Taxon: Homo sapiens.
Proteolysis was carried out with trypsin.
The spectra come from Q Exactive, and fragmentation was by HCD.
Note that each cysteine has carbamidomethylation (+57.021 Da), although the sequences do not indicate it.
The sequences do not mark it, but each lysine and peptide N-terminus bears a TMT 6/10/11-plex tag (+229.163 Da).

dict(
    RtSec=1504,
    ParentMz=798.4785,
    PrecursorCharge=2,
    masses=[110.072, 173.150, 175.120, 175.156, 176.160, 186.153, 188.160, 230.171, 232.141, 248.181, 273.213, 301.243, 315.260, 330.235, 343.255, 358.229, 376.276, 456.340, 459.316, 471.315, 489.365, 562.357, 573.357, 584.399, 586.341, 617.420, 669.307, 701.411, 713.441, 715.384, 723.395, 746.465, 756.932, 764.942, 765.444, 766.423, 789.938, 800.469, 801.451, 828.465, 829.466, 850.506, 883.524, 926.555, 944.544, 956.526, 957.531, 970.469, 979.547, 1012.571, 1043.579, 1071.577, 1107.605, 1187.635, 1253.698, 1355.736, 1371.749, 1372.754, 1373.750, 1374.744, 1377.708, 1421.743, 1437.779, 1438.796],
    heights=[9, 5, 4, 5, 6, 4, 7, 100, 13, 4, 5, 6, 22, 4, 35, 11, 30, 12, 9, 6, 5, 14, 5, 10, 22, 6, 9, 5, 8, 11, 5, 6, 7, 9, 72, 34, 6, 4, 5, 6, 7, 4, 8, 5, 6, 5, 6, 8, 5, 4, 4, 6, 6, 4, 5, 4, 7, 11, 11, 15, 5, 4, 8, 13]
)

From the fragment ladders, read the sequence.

The precursor, m/z 798.4785 with charge state 2+, has neutral mass 1594.942 Da.

y ladder from the C-terminus, baseline water + proton = 19.018:
y1 376.276: +357.258 = K(+229.16)
y2 489.365: +113.089 = L/I
y3 617.420: +128.055 = Q
y4 746.465: +129.045 = E
y5 883.524: +137.059 = H
y6 1012.571: +129.047 = E
y8 1253.698: +241.127 = a gap that fits L/I + Q (order open)
Last y -> MH+ (whole peptide): 342.25 = L/I with the terminal +229.16

From the N-terminus, the b series, with one proton (1.007) as its origin:
b1 343.255: +342.248 = L/I with the terminal +229.16
b2 456.340: +113.085 = L/I
b3 584.399: +128.059 = Q
b4 713.441: +129.042 = E
b5 850.506: +137.065 = H
b6 979.547: +129.041 = E
b7 1107.605: +128.058 = Q
MH+ minus water minus the last b ion: 470.33 = a gap that fits K(+229.16) + L/I (order open)

So the match is ILQEHEQIK, and its mass works out to 1594.945 Da. These steps cannot tell L from I.

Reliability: secure
Assignments: whole tag at 230.17, b1+ at 343.26, y1+ at 376.28, a1+ at 315.26, b2+ at 456.34, b3+ at 584.40, imm. H at 110.07, b4+ at 713.44, y5+ at 883.52, y3+ at 617.42, b7+ at 1107.61, y4+ at 746.47, b6+ at 979.55, y8+ at 1253.70, y2+ at 489.37, b5+ at 850.51, y6+ at 1012.57